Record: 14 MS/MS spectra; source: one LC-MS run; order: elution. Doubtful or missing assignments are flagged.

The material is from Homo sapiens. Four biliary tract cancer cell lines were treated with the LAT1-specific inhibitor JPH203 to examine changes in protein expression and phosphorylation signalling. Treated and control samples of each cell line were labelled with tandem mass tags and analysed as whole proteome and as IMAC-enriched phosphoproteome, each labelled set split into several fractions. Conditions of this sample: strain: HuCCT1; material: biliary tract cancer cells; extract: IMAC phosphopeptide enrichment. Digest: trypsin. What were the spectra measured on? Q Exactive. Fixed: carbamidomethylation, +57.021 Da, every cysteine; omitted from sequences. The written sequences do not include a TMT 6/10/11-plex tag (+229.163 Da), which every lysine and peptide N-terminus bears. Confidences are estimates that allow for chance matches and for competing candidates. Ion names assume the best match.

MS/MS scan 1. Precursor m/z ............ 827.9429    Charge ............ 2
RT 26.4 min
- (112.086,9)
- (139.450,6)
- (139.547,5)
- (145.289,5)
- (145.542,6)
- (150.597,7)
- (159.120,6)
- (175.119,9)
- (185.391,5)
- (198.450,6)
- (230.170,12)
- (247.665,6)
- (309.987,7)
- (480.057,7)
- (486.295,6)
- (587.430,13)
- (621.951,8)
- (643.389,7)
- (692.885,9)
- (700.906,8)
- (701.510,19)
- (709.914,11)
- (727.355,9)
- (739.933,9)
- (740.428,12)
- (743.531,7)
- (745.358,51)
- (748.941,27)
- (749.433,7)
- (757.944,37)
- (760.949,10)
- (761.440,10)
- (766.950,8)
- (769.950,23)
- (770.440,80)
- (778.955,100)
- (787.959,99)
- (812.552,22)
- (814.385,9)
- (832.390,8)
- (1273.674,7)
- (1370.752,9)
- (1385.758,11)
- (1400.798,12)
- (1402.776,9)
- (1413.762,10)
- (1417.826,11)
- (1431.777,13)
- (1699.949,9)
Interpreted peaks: 112.086 -> R-NH3 immonium, 175.119 -> y1, 230.170 -> tag ion, 587.430 -> b1, 727.355 -> y9-H2O, 743.531 -> b2, 745.358 -> y9, 778.955 -> precursor-H3PO4^2+, 812.552 -> b3-H3PO4, 814.385 -> y10-H3PO4
Proposed sequence: KRS[+79.9663]PGGSGGASR - 0.90

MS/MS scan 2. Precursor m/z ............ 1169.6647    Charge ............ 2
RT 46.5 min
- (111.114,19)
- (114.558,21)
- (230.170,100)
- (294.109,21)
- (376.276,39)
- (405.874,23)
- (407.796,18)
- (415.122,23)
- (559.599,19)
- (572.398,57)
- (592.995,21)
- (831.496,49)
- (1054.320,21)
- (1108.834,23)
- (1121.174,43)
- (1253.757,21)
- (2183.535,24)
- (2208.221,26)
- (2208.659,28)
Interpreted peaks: 230.170 -> tag ion, 376.276 -> y1, 572.398 -> y3, 831.496 -> b3
Proposed sequence: KEDKPEGQS[+79.9663]PVK - 0.90

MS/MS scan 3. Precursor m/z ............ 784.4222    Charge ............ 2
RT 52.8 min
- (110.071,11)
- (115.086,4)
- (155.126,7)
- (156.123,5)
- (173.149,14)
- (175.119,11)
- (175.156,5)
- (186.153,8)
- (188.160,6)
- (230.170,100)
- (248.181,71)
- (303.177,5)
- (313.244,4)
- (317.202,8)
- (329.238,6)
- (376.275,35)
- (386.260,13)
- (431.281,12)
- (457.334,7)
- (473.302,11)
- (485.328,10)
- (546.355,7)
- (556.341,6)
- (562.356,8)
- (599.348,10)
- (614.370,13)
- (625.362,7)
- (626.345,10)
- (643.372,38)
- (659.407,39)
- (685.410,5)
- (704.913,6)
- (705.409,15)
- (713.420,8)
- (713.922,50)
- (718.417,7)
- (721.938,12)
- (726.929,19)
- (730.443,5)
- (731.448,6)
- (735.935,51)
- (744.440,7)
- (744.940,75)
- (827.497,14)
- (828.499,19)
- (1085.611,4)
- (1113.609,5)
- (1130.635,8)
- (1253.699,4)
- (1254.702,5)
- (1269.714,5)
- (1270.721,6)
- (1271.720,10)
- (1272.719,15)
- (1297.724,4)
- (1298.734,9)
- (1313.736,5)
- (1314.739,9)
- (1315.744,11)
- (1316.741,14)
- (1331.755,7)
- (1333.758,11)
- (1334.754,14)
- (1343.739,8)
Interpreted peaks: 230.170 -> tag ion, 317.202 -> b1, 376.275 -> y1, 473.302 -> b2, 546.355 -> a3, 556.341 -> b3-H2O, 562.356 -> y2, 643.372 -> b4-H3PO4, 659.407 -> y3, 713.420 -> y4-NH3, 730.443 -> y4, 827.497 -> y5
Proposed sequence: SRTS[+79.9663]PAPWK - 0.65; SRT[+79.9663]SPAPWK - 0.30

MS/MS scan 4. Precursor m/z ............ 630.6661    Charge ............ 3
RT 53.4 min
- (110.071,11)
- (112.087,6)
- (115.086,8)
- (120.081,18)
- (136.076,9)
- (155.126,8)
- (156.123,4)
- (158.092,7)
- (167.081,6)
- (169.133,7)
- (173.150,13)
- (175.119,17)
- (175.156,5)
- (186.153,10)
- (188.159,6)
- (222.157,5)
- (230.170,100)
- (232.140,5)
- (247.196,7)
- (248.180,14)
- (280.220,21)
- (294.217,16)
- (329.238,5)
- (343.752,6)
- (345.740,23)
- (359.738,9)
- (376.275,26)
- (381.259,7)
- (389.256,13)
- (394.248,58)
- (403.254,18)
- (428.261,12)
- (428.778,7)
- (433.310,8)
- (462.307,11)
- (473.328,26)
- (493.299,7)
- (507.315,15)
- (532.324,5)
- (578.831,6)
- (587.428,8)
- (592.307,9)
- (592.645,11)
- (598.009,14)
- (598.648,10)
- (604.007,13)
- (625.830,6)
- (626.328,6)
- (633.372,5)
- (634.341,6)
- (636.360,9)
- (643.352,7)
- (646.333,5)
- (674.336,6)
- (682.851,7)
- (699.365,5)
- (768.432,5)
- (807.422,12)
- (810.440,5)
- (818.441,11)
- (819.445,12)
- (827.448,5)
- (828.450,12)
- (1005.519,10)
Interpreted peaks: 230.170 -> tag ion, 294.217 -> b1^2+, 359.738 -> b2^2+, 376.275 -> y1, 394.248 -> b3-H3PO4^2+, 493.299 -> b5-H3PO4^2+, 507.315 -> y2, 578.831 -> b7-H3PO4^2+, 587.428 -> b1, 598.009 -> precursor-H3PO4^3+, 636.360 -> y3, 643.352 -> b8-H3PO4^2+, 807.422 -> y5, 1005.519 -> y7
Proposed sequence: KMS[+79.9663]PTGNEMK - 0.98

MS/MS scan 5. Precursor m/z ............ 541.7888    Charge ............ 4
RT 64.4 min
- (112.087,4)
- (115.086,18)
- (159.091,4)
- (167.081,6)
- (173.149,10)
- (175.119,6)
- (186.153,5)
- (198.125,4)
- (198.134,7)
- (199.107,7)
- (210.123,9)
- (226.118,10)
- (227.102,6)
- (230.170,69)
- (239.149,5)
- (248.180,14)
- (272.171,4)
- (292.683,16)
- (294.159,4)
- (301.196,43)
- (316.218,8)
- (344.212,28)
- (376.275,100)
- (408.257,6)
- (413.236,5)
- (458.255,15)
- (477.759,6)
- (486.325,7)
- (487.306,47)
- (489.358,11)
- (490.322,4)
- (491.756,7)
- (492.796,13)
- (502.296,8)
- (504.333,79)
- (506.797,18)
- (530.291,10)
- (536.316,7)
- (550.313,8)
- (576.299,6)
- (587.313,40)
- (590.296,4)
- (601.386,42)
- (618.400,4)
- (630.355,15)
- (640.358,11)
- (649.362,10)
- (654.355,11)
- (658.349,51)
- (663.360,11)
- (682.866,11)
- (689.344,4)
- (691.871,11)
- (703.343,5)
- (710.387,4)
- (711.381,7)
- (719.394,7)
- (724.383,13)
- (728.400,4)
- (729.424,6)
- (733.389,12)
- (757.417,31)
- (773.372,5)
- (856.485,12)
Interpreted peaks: 112.087 -> R-NH3 immonium, 159.091 -> W immonium, 198.125 -> int PQ-CO, 199.107 -> int TP, 226.118 -> int PQ, 227.102 -> int PE, 230.170 -> tag ion, 292.683 -> y3-NH3^2+, 301.196 -> y3^2+, 316.218 -> a1, 344.212 -> b1, 376.275 -> y1, 486.325 -> y2-H2O, 487.306 -> y2-NH3, 502.296 -> a2, 504.333 -> y2, 506.797 -> b7^2+, 530.291 -> b2, 587.313 -> b3, 590.296 -> b8^2+, 601.386 -> y3, 630.355 -> a4, 654.355 -> b10-H3PO4^2+, 658.349 -> b4, 682.866 -> b11-H3PO4^2+, 703.343 -> b10^2+, 729.424 -> a5, 733.389 -> b12-H3PO4^2+, 757.417 -> b5, 773.372 -> b12-H2O^2+, 856.485 -> b6
Proposed sequence: NWGAVVRS[+79.9663]PEGTPQK - 0.65; NWGAVVRSPEGT[+79.9663]PQK - 0.30

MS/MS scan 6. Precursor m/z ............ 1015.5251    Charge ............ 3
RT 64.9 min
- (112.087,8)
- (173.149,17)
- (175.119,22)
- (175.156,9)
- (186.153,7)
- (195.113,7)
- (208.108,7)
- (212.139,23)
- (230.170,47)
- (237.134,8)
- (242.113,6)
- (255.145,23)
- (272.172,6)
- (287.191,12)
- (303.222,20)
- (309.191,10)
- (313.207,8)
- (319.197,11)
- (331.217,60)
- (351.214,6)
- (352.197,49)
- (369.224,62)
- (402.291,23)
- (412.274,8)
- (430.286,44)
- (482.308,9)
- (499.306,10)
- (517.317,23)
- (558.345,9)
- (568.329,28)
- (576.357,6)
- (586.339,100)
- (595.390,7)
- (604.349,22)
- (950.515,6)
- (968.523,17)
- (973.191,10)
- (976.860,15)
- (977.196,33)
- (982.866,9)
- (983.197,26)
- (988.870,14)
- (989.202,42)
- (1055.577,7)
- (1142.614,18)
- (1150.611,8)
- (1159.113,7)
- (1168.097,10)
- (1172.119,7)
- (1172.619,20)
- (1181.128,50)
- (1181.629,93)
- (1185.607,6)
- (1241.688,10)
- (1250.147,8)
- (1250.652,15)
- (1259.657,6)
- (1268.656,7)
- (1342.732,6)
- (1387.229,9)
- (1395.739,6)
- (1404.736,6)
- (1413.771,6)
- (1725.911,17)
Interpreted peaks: 112.087 -> R-NH3 immonium, 175.119 -> y1, 195.113 -> int PP, 230.170 -> tag ion, 242.113 -> int PGS, 255.145 -> y2-NH3, 272.172 -> y2, 303.222 -> a1, 331.217 -> b1, 351.214 -> y3-H2O, 352.197 -> y3-NH3, 369.224 -> y3, 402.291 -> a2, 412.274 -> b2-H2O, 430.286 -> b2, 482.308 -> y4, 499.306 -> b3-H2O, 517.317 -> b3, 586.339 -> b4-H3PO4, 595.390 -> y5, 968.523 -> b8-H3PO4, 982.866 -> precursor-H3PO4^3+, 983.197 -> precursor-H3PO4^3+ 13C, 1055.577 -> y10, 1142.614 -> y11, 1172.119 -> y24-H2O^2+, 1172.619 -> y24-NH3^2+, 1181.128 -> y24^2+, 1181.629 -> y24^2+ 13C, 1241.688 -> y12, 1342.732 -> y13, 1413.771 -> y14, 1725.911 -> y18
Proposed sequence: TVSS[+79.9663]PPTSPRPGSAATVSASTSNIIPPR - 0.50; TVSSPPTS[+79.9663]PRPGSAATVSASTSNIIPPR - 0.35; TVSSPPT[+79.9663]SPRPGSAATVSASTSNIIPPR - 0.15

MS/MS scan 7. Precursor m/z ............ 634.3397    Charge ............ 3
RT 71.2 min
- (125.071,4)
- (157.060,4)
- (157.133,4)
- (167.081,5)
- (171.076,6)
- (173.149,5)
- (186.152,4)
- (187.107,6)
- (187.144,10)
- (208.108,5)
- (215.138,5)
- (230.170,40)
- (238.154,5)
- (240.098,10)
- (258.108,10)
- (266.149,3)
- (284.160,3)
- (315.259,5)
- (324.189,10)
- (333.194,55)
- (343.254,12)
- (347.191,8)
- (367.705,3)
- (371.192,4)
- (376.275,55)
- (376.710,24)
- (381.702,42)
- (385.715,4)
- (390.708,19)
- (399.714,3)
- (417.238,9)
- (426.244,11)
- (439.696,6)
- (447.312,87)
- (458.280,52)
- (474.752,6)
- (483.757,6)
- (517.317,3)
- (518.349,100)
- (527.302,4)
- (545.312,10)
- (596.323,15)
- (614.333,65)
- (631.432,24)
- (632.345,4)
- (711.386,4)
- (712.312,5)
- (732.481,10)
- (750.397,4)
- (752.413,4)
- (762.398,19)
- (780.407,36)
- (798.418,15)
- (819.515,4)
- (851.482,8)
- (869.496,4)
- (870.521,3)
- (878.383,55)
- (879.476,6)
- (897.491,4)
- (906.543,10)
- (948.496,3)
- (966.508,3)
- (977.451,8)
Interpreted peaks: 187.107 -> int SV, 187.144 -> int TL-CO, 215.138 -> int TL, 230.170 -> tag ion, 266.149 -> int PSV-H2O, 284.160 -> int PSV, 315.259 -> a1, 343.254 -> b1, 371.192 -> int PSVS, 376.275 -> y1, 447.312 -> y2, 458.280 -> b2, 517.317 -> a3, 518.349 -> y3, 527.302 -> b3-H2O, 545.312 -> b3, 614.333 -> b4-H3PO4, 631.432 -> y4, 711.386 -> b5-H3PO4, 712.312 -> b4, 732.481 -> y5, 798.418 -> b6-H3PO4, 819.515 -> y6, 878.383 -> b6-H2O, 897.491 -> b7-H3PO4, 906.543 -> y7, 977.451 -> b7-H2O
Proposed sequence: LDSS[+79.9663]PSVSSTLAAK - 0.98

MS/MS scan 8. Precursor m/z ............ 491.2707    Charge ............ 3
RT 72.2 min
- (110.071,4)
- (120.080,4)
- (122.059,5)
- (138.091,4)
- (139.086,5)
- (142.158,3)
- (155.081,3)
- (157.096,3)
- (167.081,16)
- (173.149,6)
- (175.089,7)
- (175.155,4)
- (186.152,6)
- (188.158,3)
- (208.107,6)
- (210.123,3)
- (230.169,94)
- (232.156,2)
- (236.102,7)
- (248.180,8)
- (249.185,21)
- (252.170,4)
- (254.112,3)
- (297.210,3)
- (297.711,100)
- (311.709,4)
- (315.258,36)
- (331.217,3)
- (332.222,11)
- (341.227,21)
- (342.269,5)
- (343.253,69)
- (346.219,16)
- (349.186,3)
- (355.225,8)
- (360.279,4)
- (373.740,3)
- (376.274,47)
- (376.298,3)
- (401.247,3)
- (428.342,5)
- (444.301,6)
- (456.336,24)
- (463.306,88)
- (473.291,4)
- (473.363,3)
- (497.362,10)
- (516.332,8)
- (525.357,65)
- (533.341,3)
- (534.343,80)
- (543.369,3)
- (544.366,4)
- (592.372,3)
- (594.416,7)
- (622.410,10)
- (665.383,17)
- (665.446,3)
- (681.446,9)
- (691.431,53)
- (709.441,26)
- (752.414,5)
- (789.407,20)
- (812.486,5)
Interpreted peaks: 230.169 -> tag ion, 232.156 -> y2^2+, 315.258 -> a1, 343.253 -> b1, 376.274 -> y1, 428.342 -> a2, 456.336 -> b2, 463.306 -> y2, 516.332 -> y3-H2O, 525.357 -> b3-H3PO4, 534.343 -> y3, 622.410 -> b4-H3PO4, 665.383 -> y4, 709.441 -> b5-H3PO4, 752.414 -> y5, 789.407 -> b5-H2O
Proposed sequence: ILS[+79.9663]PSMASK - 0.99

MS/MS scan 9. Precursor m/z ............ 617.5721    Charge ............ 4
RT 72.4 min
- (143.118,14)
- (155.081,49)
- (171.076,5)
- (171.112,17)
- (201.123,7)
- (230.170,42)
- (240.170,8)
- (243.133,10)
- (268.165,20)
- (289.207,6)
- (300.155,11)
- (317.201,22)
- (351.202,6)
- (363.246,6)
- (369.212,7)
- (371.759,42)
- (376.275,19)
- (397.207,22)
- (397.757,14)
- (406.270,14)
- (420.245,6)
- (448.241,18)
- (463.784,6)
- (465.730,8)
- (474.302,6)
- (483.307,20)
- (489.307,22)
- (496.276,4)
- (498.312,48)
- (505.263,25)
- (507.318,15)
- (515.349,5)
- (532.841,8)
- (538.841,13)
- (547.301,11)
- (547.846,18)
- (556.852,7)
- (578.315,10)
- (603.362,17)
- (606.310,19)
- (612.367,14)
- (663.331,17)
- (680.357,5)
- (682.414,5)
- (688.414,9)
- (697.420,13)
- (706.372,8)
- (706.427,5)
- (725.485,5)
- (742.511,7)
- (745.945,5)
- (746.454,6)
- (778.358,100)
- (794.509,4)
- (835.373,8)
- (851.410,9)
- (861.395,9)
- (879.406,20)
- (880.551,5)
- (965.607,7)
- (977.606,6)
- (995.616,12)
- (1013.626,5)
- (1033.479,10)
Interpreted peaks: 143.118 -> int GL-CO, 155.081 -> int PG, 171.112 -> int GL, 230.170 -> tag ion, 243.133 -> int LE, 268.165 -> int PGL, 289.207 -> a1, 300.155 -> int GLE, 317.201 -> b1, 363.246 -> y4-NH3^2+, 369.212 -> int TPGL, 371.759 -> y4^2+, 376.275 -> y1, 397.207 -> int PGLE, 406.270 -> y5-H3PO4^2+, 420.245 -> a2, 448.241 -> b2, 496.276 -> int PGLEV, 498.312 -> y7-H3PO4^2+, 505.263 -> b3, 515.349 -> y2-NH3, 547.301 -> y7^2+, 547.846 -> y8-H3PO4^2+, 578.315 -> a4, 606.310 -> b4, 612.367 -> y9-H3PO4^2+, 663.331 -> b5, 697.420 -> y11-H3PO4^2+, 725.485 -> y4-NH3, 742.511 -> y4, 745.945 -> y12-H3PO4^2+, 778.358 -> b6, 851.410 -> a7, 861.395 -> b7-H2O, 879.406 -> b7, 995.616 -> y7-H3PO4, 1033.479 -> b9
Proposed sequence: SMGTGDTPGLEVPSS[+79.9663]PLRK - 0.95

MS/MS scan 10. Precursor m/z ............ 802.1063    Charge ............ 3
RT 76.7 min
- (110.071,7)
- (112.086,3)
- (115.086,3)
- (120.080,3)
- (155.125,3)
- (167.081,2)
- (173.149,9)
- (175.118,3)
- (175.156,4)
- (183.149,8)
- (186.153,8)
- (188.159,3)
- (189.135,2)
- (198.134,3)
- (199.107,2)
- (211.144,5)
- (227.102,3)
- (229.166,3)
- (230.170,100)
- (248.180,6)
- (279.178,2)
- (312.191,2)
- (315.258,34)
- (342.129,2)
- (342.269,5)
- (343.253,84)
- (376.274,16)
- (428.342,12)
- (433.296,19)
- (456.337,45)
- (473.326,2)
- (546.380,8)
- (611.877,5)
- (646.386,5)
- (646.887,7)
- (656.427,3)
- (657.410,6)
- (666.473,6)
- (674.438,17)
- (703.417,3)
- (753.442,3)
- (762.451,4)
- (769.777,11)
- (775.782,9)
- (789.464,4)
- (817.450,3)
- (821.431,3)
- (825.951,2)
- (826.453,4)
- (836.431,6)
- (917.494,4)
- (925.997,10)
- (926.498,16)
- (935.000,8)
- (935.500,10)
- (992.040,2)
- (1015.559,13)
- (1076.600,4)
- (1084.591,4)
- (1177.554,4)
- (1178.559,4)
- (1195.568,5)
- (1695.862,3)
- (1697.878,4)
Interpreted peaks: 112.086 -> R-NH3 immonium, 183.149 -> int IP-CO, 199.107 -> int PE-CO, 211.144 -> int IP, 227.102 -> int PE, 230.170 -> tag ion, 312.191 -> int PIT, 315.258 -> a1, 342.129 -> int PED, 343.253 -> b1, 376.274 -> y1, 428.342 -> a2, 433.296 -> y2, 456.337 -> b2, 546.380 -> y3, 611.877 -> b10^2+, 646.386 -> b11-H3PO4^2+, 646.887 -> b11-H3PO4^2+ 13C, 656.427 -> y4-H2O, 657.410 -> y4-NH3, 666.473 -> b4, 674.438 -> y4, 789.464 -> y5, 925.997 -> y16-H3PO4^2+, 926.498 -> y16-H3PO4^2+ 13C, 1015.559 -> y7
Proposed sequence: LIPITGGNARS[+79.9663]PEDQLGK - 0.98

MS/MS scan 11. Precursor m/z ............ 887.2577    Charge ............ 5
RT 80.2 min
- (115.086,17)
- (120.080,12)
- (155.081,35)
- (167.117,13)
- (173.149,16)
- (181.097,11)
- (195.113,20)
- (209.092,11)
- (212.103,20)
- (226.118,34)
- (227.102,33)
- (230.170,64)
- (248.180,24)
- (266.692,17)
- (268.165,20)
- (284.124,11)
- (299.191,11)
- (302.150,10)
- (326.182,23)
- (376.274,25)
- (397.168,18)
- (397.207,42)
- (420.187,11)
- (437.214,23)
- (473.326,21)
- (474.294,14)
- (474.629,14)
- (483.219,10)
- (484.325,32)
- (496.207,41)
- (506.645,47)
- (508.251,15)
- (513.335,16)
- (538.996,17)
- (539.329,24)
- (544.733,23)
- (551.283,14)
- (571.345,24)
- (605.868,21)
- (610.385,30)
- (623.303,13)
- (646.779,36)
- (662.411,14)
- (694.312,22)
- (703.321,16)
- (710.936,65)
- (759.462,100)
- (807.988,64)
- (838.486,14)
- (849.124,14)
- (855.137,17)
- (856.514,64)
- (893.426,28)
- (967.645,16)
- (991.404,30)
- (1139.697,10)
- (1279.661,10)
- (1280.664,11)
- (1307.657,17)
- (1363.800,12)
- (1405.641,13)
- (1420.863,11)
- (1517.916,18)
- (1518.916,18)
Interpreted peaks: 120.080 -> F immonium, 155.081 -> int PG, 167.117 -> int PP-CO, 195.113 -> int PP, 209.092 -> int EP-H2O, 212.103 -> int PGG, 226.118 -> int PQ, 227.102 -> int EP, 230.170 -> tag ion, 268.165 -> int GLP, 284.124 -> int GEP, 302.150 -> int PFG, 376.274 -> y1, 397.168 -> b1, 397.207 -> int PGLE, 437.214 -> int PGGPQ, 474.294 -> y9^3+, 474.629 -> y9^3+ 13C, 483.219 -> int PQAGE, 484.325 -> y4^2+, 496.207 -> b7^2+, 506.645 -> y10^3+, 508.251 -> int PGGPQA, 513.335 -> y2, 538.996 -> y11^3+, 539.329 -> y11^3+ 13C, 544.733 -> b8^2+, 551.283 -> int PPLAGD, 571.345 -> y12^3+, 605.868 -> y7^2+, 610.385 -> y3, 623.303 -> int PGLEPE, 646.779 -> b10^2+, 662.411 -> y8^2+, 694.312 -> b11-H2O^2+, 703.321 -> b11^2+, 710.936 -> y9^2+, 759.462 -> y10^2+, 807.988 -> y11^2+, 856.514 -> y12^2+, 893.426 -> b7-H3PO4, 967.645 -> y4, 991.404 -> b7, 1139.697 -> y6, 1307.657 -> b11-H3PO4, 1405.641 -> b11, 1420.863 -> y9, 1517.916 -> y10, 1518.916 -> y10 13C
Proposed sequence: S[+79.9663]PSHSGEPFGLPGLEPEPGGPQAGEPPPPLAGDKPHK - 0.85

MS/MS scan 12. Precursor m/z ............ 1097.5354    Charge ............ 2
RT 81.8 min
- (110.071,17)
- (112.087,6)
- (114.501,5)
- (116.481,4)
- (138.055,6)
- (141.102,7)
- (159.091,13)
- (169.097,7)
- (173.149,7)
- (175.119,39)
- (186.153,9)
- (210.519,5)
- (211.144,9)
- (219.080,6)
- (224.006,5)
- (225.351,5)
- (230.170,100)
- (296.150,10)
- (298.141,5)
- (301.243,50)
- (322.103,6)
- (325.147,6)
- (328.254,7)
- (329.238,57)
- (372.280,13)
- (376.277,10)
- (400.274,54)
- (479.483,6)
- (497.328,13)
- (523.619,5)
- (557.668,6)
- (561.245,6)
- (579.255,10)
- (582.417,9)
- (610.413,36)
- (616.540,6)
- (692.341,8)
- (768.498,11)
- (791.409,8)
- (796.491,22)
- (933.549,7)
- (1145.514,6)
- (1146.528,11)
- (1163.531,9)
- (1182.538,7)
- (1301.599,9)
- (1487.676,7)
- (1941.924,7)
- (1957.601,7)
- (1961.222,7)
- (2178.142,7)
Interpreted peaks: 110.071 -> H immonium, 112.087 -> R-NH3 immonium, 141.102 -> int AP-CO, 159.091 -> W immonium, 169.097 -> int AP, 175.119 -> y1, 211.144 -> int PL, 219.080 -> int SM, 230.170 -> tag ion, 301.243 -> a1, 329.238 -> b1, 372.280 -> a2, 400.274 -> b2, 497.328 -> b3, 561.245 -> y5-H2O, 579.255 -> y5, 582.417 -> a4, 610.413 -> b4, 692.341 -> y6, 768.498 -> a5, 791.409 -> y7, 796.491 -> b5, 933.549 -> b6, 1163.531 -> y11-H3PO4
Proposed sequence: VAPLWHS[+79.9663]SSEVISMADR - 0.40; VAPLWHSSS[+79.9663]EVISMADR - 0.30; VAPLWHSS[+79.9663]SEVISMADR - 0.30

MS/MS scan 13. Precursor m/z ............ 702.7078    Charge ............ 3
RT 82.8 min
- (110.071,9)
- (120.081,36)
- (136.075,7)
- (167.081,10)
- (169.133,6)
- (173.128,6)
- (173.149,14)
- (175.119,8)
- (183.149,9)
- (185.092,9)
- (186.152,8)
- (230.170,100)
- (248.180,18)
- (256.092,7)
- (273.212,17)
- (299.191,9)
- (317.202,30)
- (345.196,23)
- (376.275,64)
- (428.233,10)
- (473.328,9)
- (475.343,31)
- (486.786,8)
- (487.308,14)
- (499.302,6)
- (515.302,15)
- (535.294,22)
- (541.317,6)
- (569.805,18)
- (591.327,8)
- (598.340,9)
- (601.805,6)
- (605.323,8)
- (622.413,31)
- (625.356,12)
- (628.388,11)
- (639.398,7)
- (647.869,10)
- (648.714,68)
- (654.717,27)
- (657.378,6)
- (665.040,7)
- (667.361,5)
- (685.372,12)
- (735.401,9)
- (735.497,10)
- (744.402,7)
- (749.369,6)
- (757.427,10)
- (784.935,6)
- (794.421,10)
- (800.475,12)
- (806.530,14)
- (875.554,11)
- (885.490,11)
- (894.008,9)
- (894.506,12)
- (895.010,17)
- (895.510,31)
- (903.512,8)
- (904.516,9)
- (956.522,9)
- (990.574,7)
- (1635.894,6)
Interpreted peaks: 120.081 -> F immonium, 230.170 -> tag ion, 317.202 -> a1, 345.196 -> b1, 376.275 -> y1, 428.233 -> b2-CH4SO, 475.343 -> y2, 541.317 -> b3-CH4SO, 598.340 -> b4-CH4SO, 601.805 -> b9-H3PO4^2+, 622.413 -> y3, 685.372 -> b5-CH4SO, 735.497 -> y4, 749.369 -> b5, 806.530 -> y5, 875.554 -> y6-H3PO4, 990.574 -> y7-H3PO4
Proposed sequence: DM[+15.9949]LGSLRDS[+79.9663]ALFVK - 0.95

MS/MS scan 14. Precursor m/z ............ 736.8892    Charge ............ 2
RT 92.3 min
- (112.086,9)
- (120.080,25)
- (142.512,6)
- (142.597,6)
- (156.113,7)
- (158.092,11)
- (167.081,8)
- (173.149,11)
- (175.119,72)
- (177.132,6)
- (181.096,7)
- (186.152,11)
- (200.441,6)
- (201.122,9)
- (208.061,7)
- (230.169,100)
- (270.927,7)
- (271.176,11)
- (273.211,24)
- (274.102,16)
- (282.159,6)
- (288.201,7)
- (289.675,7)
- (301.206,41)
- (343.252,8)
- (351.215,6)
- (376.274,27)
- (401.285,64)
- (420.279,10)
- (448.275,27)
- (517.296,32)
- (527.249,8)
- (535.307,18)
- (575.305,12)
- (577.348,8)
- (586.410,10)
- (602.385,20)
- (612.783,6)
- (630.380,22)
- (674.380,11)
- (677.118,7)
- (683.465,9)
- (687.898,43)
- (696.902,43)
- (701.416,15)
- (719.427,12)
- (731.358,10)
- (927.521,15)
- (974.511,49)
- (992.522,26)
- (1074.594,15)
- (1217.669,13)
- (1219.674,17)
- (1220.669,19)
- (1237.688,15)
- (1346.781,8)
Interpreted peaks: 112.086 -> R-NH3 immonium, 120.080 -> F immonium, 158.092 -> y1-NH3, 175.119 -> y1, 230.169 -> tag ion, 271.176 -> y2-NH3, 273.211 -> a1, 274.102 -> int SAD, 288.201 -> y2, 301.206 -> b1, 401.285 -> y3, 420.279 -> a2, 448.275 -> b2, 517.296 -> b3-H3PO4, 630.380 -> b4-H3PO4, 674.380 -> y6, 687.898 -> precursor-H3PO4^2+, 701.416 -> b5-H3PO4, 927.521 -> y9-H3PO4, 974.511 -> b8-H3PO4, 1074.594 -> y10-H3PO4
Proposed sequence: AFS[+79.9663]LASADLLR - 0.75; AFSLAS[+79.9663]ADLLR - 0.20